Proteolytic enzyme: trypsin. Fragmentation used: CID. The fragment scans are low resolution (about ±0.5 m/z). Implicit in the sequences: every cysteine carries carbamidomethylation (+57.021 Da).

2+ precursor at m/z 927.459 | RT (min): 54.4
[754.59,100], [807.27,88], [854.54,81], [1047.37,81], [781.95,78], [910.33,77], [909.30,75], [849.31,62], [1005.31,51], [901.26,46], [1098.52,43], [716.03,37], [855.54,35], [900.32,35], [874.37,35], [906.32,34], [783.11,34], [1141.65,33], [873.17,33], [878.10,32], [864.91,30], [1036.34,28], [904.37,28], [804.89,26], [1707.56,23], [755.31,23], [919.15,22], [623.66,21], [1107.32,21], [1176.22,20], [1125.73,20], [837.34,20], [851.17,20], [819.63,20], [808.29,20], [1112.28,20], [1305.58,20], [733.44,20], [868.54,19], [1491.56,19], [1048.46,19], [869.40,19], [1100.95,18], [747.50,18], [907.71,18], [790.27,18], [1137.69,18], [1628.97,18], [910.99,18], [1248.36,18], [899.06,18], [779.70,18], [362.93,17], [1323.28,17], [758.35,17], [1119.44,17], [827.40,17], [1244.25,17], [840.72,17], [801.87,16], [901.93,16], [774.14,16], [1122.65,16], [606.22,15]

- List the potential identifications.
  RQFIFDVVNEGGESEK [firm]

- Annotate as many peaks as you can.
  807.27  b6
854.54  b15^2
1047.37  y10
849.31  y8
1005.31  b8
906.32  b7
1707.56  b15
919.15  precursor-NH3^2
808.29  b6 M+1
1305.58  b11
1491.56  b13
1048.46  y10 M+1
790.27  b6-NH3
1248.36  b10
362.93  y3
1119.44  b9
606.22  y6